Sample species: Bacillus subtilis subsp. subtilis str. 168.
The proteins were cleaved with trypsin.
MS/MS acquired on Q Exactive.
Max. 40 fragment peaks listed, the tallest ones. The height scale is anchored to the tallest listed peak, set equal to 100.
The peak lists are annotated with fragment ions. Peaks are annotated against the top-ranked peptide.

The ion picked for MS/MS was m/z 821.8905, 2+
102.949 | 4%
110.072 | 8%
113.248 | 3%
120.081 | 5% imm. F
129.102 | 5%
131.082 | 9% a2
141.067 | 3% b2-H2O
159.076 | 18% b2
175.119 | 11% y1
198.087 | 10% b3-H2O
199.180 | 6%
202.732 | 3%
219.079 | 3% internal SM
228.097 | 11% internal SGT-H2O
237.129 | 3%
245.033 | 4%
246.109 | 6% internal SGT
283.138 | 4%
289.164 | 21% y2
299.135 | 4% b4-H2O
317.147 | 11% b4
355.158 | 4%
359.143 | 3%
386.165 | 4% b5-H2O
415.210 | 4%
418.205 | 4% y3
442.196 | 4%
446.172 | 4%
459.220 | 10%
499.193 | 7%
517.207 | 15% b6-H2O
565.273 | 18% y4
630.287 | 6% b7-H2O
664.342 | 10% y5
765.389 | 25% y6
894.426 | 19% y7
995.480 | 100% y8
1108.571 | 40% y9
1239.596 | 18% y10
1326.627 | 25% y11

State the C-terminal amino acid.
Arginine, written R.

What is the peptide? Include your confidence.
ASGTSMITETVFENR
Confidence in the match: firm